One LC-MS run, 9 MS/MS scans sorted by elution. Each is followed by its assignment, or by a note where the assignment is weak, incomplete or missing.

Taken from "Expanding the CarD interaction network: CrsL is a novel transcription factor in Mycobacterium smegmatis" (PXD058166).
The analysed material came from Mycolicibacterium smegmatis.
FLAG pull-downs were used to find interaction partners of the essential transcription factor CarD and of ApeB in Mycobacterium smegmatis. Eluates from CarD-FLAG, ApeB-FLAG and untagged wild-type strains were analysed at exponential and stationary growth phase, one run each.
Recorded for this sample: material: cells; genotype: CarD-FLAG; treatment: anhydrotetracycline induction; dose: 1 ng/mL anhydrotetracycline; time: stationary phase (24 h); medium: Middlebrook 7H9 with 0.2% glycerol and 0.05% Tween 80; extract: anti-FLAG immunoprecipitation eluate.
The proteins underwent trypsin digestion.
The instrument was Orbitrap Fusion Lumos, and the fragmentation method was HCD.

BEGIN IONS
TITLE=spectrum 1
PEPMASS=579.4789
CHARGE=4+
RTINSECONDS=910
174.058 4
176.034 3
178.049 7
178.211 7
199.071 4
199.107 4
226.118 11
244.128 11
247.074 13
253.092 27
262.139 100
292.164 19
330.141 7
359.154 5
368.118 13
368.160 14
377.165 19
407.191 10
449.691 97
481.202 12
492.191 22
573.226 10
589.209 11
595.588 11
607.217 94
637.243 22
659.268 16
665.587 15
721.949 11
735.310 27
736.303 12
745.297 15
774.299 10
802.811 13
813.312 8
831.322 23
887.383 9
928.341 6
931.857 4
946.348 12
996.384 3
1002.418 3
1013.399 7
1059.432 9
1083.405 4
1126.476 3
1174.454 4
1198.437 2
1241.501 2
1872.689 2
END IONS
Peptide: unidentified

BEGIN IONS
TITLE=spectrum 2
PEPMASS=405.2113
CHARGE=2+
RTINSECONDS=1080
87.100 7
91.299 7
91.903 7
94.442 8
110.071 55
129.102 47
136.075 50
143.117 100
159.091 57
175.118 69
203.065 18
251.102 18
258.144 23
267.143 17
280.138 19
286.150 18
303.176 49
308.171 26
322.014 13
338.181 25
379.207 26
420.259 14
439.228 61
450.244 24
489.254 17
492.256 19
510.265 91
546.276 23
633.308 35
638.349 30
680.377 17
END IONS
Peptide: EGLATYR 0.90
Theoretical neutral mass: 808.4079 Da
Share of listed intensity explained: 37%
Order not shown by the fragments: E1-L3
Annotation:
175.118 → y1
338.181 → y2
439.228 → y3
510.265 → y4
492.256 → y4-H2O
303.176 → y5-H2O^2+
136.075 → imm(Y)

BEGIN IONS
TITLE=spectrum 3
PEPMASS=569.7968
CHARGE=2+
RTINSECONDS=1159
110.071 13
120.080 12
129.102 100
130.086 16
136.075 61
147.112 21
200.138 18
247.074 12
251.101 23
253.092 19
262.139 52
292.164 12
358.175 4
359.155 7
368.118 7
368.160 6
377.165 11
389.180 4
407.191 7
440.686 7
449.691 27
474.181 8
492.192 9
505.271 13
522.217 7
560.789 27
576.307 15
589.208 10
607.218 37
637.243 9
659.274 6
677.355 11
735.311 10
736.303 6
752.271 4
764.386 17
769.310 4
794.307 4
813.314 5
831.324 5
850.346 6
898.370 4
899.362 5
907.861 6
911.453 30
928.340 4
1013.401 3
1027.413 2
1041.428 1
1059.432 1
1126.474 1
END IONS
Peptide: QVFSTAGATTR 0.95
Theoretical neutral mass: 1137.5778 Da
Share of listed intensity explained: 22%
Order not shown by the fragments: Q1-V2, G7-R11
Annotation:
505.271 → y5
576.307 → y6
677.355 → y7
764.386 → y8
911.453 → y9
358.175 → b3-NH3
200.138 → a2
560.789 → p-H2O^2+
407.191 → int FSTA
120.080 → imm(F)

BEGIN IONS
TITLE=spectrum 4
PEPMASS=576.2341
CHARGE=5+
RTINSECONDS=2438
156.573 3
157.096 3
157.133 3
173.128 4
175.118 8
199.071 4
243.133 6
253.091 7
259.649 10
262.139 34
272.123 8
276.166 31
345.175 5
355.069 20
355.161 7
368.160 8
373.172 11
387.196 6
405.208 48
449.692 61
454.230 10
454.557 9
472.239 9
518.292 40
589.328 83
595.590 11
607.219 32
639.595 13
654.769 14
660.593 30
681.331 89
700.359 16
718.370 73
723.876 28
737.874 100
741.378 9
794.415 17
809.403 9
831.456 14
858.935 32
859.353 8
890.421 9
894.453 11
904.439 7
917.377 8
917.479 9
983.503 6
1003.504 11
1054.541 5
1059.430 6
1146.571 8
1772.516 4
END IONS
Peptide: unknown

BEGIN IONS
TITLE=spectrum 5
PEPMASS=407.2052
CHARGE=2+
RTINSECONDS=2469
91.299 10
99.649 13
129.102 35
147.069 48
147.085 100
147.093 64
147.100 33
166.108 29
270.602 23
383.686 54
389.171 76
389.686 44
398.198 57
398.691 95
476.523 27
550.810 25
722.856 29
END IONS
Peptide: none found

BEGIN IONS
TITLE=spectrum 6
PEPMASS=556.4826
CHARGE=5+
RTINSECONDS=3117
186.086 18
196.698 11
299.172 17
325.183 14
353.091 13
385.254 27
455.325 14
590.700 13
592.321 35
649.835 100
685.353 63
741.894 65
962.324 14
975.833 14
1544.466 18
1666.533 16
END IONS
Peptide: no peptide assigned

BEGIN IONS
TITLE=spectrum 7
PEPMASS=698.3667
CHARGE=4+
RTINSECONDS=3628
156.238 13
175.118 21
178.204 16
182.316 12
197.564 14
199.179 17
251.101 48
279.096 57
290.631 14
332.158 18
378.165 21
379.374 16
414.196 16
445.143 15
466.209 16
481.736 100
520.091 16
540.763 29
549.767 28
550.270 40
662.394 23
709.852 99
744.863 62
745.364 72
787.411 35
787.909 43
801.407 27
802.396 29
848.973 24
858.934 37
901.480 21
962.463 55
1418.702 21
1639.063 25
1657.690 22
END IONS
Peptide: unassigned

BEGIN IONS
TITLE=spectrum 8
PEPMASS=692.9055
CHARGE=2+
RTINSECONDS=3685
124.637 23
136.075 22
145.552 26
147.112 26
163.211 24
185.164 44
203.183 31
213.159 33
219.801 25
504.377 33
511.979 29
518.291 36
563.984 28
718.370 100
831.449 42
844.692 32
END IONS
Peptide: VLLDLLGEGLTNK 0.85 / something unlisted 0.15
Theoretical neutral mass: 1383.7973 Da
Share of listed intensity explained: 44%
Order not shown by the fragments: V1-L2, L3-L5, G7-N12
Annotation:
147.112 → y1
718.370 → y7
831.449 → y8
213.159 → b2
185.164 → a2

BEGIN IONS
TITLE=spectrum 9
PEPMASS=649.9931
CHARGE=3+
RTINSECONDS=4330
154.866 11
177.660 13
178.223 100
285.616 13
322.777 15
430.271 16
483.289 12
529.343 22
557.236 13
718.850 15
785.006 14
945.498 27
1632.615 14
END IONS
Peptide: DC[Carbamidomethyl]LSVVDTLSDDVVLAAR 0.60 / something unlisted 0.40
Annotation:
430.271 → y4
529.343 → y5
945.498 → y9
557.236 → b5-H2O